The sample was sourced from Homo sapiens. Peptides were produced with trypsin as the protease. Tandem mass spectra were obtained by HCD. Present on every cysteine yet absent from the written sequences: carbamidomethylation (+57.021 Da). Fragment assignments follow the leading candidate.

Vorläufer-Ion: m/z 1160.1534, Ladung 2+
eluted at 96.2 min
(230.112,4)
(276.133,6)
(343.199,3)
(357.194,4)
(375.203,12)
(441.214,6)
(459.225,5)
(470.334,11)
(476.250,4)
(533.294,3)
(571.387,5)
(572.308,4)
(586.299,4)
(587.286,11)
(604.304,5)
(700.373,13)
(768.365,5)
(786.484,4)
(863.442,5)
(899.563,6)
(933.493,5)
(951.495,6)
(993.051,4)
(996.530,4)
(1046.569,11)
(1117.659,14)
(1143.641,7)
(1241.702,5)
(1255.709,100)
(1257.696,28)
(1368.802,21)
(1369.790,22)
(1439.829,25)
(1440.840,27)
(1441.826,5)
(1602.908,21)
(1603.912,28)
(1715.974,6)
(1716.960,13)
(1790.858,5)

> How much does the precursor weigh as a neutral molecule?
A neutral mass of 2318.292 Da follows from (m/z − 1.00728) × 2.

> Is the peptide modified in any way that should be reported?
No modification to report.

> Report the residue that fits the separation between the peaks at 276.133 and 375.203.
The residue mass of valine (V) is 99.068, which matches the gap of 99.070.

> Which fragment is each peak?
470.334 [y4], 571.387 [y5], 786.484 [y7], 899.563 [y8], 1255.709 [y11], 1368.802 [y12], 1439.829 [y13], 1602.908 [y14], 1715.974 [y15], 276.133 [b2], 375.203 [b3], 476.250 [b4], 604.304 [b5], 951.495 [b8], 357.194 [b3-H2O], 459.225 [b4-NH3], 586.299 [b5-H2O], 587.286 [b5-NH3], 700.373 [b6-NH3], 863.442 [b7-NH3], 933.493 [b8-H2O], 1046.569 [b9-H2O], 1143.641 [b10-H2O], 230.112 [TQ internal], 343.199 [TQL internal], 1440.840 [y13 iso1], 1603.912 [y14 iso1]

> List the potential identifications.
{"QFVTQLYALPCVLSQTPLLK": "probable"}

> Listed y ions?
y4, y5, y7, y8, y11, y12, y13, y14 and y15.

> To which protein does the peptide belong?
Lysine-specific demethylase 5B (KDM5B, Q9UGL1), residues 844 to 863.

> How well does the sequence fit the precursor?
theoretical_mz=1160.1427; error=+9.2 ppm.

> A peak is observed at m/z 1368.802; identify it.
At m/z 1368.802: y12, corresponding to the last 12 residues (LPCVLSQTPLLK), charge 1+.